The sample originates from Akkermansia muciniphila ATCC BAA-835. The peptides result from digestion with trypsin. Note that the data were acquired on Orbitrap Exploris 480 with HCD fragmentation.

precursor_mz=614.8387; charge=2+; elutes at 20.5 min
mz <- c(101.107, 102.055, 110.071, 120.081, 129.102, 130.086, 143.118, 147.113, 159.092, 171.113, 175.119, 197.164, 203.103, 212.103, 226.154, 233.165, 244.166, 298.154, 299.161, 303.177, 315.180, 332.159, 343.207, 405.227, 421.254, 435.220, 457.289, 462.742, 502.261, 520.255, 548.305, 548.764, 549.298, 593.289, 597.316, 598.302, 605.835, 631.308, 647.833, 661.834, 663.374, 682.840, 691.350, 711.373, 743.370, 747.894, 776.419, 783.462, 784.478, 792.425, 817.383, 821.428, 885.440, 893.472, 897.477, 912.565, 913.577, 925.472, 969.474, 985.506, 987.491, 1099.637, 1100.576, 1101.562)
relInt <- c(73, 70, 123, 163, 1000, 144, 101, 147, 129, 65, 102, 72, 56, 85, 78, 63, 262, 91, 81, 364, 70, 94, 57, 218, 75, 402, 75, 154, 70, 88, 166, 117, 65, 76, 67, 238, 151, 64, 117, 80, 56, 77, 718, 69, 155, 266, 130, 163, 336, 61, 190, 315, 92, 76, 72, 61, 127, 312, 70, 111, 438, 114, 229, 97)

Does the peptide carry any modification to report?
No, there is none to report.

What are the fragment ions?
129.102 → y1-H2O
987.491 → y9
244.166 → y2
1100.576 → y10
817.383 → y7
605.835 → precursor-H2O²⁺
147.113 → y1
130.086 → y1-NH3
159.092 → imm W
985.506 → b9
226.154 → y2-H2O
101.107 → a1
969.474 → y9-H2O
102.055 → imm E
502.261 → y5
631.308 → y6

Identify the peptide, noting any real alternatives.
KLGLWENGSPK (0.99)

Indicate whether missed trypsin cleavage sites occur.
n = 1; after K1.

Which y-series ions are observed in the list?
y1, y2, y5, y6, y7, y9 and y10.

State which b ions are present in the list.
b9.

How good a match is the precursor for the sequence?
Since the calculated m/z is 614.8379, the error works out to +1.4 ppm.